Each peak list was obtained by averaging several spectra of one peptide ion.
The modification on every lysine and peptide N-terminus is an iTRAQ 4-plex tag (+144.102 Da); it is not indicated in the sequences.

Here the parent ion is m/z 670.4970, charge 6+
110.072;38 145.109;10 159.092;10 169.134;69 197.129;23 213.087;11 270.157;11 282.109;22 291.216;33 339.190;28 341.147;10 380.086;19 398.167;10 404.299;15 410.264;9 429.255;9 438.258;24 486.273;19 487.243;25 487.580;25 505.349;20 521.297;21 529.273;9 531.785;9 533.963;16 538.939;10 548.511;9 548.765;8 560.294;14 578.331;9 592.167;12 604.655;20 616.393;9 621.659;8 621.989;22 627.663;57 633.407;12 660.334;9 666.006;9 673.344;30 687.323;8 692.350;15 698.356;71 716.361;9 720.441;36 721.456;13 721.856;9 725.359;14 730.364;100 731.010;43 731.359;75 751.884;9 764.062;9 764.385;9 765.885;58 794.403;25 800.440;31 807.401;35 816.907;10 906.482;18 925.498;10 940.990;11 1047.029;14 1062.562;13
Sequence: GHVTWSLHGPENATPVPDS[+79.9663]PDGKSPDNHSQTLK [fair]; alternatively GHVTWSLHGPENAT[+79.9663]PVPDSPDGKSPDNHSQTLK [speculative]
Protein: Tyrosine-protein phosphatase non-receptor type 12 (Ptpn12, P35831)
Protein positions: 532-564
Taxon: Mus musculus
Peak labels for the first candidate: 110.072 is Imm-H, 145.109 is tag ion, 159.092 is Imm-W, 169.134 is int. PV-28, 197.129 is int. PV, 213.087 is int. PD, 270.157 is b4^2+, 291.216 is y1, 339.190 is b2, 341.147 is int. PEN, 380.086 is int. PDS[+79.9663], 398.167 is int. GPEN, 404.299 is y2, 410.264 is a3, 429.255 is y6^2+, 438.258 is b3, 486.273 is y7^2+, 487.243 is b12^3+, 487.580 is b12^3+ M+1, 505.349 is y3, 521.297 is b4-18, 531.785 is b8^2+, 533.963 is y12^3+, 560.294 is b9^2+, 592.167 is int. PDS[+79.9663]PD, 604.655 is y14^3+, 633.407 is y4, 673.344 is b11^2+, 720.441 is y5, 721.456 is y5 M+1, 721.856 is b12-17^2+, 730.364 is b12^2+, 731.010 is y17^3+, 765.885 is b13^2+, 794.403 is b6-18, 800.440 is y12^2+, 807.401 is b14-18^2+, 906.482 is y14^2+, 925.498 is b7, 940.990 is y15-98^2+, 1047.029 is y17-98^2+, 1062.562 is b8

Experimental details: This sample is of Mus musculus origin. Ion dissociation was performed by HCD.